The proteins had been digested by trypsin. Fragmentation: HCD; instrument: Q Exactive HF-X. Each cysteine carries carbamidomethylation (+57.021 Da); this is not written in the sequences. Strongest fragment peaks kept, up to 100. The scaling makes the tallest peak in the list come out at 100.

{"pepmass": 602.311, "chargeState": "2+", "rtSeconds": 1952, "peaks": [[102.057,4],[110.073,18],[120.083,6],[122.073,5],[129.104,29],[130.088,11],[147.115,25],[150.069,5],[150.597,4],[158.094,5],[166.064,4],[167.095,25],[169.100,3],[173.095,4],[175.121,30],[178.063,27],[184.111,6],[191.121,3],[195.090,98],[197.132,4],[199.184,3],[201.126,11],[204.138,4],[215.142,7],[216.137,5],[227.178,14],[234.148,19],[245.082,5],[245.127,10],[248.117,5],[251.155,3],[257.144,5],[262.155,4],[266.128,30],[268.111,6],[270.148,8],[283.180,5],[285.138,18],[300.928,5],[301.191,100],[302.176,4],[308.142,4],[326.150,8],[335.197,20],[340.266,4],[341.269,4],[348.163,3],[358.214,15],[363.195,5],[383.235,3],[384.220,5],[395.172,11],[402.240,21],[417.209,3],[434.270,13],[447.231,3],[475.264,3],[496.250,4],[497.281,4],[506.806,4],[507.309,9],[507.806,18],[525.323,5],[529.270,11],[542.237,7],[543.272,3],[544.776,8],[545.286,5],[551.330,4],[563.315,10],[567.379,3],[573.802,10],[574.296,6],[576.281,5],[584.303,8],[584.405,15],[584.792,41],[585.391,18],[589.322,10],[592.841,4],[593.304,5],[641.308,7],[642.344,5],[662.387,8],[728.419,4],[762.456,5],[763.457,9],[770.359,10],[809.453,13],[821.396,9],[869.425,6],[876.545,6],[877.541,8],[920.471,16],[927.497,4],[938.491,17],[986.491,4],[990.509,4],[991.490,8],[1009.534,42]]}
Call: GHAEFVEVTSK, probability 99%
PTMs: none
Elemental formula: C53H82N14O18
Matched intensity: 41%
Bonds covered: 10 of 10
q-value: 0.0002
What each peak is: 147.12 [y1], 234.15 [y2], 335.20 [y3], 434.27 [y4], 563.32 [y5], 662.39 [y6], 809.45 [y7], 938.49 [y8], 1009.53 [y9], 573.80 [y10(2+)], 195.09 [b2], 266.13 [b3], 395.17 [b4], 542.24 [b5], 641.31 [b6], 770.36 [b7], 869.43 [b8], 129.10 [y1-H2O], 130.09 [y1-NH3], 216.14 [y2-H2O], 248.12 [b3-H2O], 167.10 [a2], 593.30 [precursor-H2O(2+)], 447.23 [int(AEFV)], 475.26 [int(FVEV)], 102.06 [Imm-E], 110.07 [Imm-H], 120.08 [Imm-F]